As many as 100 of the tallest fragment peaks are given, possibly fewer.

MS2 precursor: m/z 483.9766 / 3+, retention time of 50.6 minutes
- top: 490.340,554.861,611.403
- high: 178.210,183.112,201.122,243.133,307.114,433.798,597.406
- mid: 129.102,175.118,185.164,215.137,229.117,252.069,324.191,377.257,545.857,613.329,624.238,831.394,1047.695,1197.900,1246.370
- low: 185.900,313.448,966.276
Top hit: EVLEIIRPIIVR
Probability: 0.99
PTMs: none; Explained intensity: 79%; Cleavages seen: 7 of 11; Source protein: RNA polymerase sigma-70 factor (MSMEG_1599, A0QSU0); Measured neutral mass: 1448.908 Da; Residues whose order the peaks leave open: E1-V2, P8-V11
Interpreted peaks: 490.340 y8 2+, 554.861 y9 2+, 611.403 y10 2+, 433.798 y7 2+, 201.122 a2, 597.406 y5, 243.133 int(LE), 545.857 y9-H2O 2+, 377.257 y6 2+, 175.118 y1, 229.117 b2, 324.191 b3-H2O, 215.137 int(LE-CO)

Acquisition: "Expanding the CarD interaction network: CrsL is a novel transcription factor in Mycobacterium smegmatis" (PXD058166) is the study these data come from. organism=Mycolicibacterium smegmatis. Sample details: material: cells; genotype: CarD-FLAG; treatment: anhydrotetracycline induction; dose: 1 ng/mL anhydrotetracycline; time: exponential phase (6 h); medium: Middlebrook 7H9 with 0.2% glycerol and 0.05% Tween 80; extract: anti-FLAG immunoprecipitation eluate. Proteolysis was carried out with trypsin. Instrument: Orbitrap Fusion Lumos (fragmentation by HCD).